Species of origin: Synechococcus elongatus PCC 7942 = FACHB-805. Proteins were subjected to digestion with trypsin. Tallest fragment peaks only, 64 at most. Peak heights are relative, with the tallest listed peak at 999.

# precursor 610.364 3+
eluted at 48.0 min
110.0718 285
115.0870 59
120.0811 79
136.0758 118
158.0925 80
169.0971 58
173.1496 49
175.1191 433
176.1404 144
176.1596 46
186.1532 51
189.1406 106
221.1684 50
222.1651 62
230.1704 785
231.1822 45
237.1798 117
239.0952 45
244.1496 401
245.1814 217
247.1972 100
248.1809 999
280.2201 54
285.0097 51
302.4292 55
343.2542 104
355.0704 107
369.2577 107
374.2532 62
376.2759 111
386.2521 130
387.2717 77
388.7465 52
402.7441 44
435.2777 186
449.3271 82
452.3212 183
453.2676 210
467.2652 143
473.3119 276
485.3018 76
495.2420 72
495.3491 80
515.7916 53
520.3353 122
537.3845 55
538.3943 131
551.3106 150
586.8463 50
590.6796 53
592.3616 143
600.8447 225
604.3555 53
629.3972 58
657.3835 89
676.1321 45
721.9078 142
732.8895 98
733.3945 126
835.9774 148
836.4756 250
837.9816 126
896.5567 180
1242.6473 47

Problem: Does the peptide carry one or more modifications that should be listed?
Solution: Yes, it carries a TMT 6/10/11-plex tag on the N-terminus, a TMT 6/10/11-plex tag on K1 and carbamidomethylation on C3.

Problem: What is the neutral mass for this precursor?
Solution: The m/z less the proton mass (1.00728), all multiplied by 3, is 1828.070 Da.

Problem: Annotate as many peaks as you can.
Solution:
175.1191,y1 +R
387.2717,y3 +VL
629.3972,y5 +IE
896.5567,y8 +PAV
1242.6473,y11 +GC[Carbamidomethyl]E
402.7441,b3²⁺ +[TMT6plex]-K[TMT6plex]GC[Carbamidomethyl]
467.2652,b4²⁺ +E
515.7916,b5²⁺ +P
551.3106,b6²⁺ +A
600.8447,b7²⁺ +V
657.3835,b8²⁺ +I
721.9078,b9²⁺ +E
158.0925,y1-NH3
604.3555,parent-H2O³⁺
230.1704,tag ion

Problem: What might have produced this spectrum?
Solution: [TMT6plex]-K[TMT6plex]GC[Carbamidomethyl]EPAVIEVLR
Confidence in the match: secure, 99%
Alternatives: none